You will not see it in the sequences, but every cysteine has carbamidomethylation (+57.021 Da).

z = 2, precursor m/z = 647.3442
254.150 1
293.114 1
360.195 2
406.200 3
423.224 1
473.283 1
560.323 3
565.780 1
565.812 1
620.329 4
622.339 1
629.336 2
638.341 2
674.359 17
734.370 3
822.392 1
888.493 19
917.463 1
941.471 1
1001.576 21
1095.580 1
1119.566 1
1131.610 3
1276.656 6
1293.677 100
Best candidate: YEIK(+86.04)NSLGQR
Certainty: 90%
Close rivals: -
Modified residues: hydroxyisobutyrylation on K4; Monoisotopic mass: 1292.6725 Da; Intensity explained: 91%; Stretches of unproven order: G8-Q9
Identified fragments: 360.195 y3; 473.283 y4; 560.323 y5; 674.359 y6; 888.493 y7; 1001.576 y8; 565.812 y9++; 293.114 b2; 406.200 b3; 620.329 b4; 734.370 b5; 1119.566 b9; 917.463 b7-NH3; 638.341 prec-H2O++; 1293.677 prec

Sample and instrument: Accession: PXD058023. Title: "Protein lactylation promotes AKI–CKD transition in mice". The origin of the sample is Mus musculus. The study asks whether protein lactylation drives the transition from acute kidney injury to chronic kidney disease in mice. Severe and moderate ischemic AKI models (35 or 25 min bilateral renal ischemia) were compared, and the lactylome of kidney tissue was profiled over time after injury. Experimental condition: material: kidney. Protein cleavage by trypsin. Measurements were performed with timsTOF Pro as the instrument. Note that fragments of known charge are reported as if singly charged.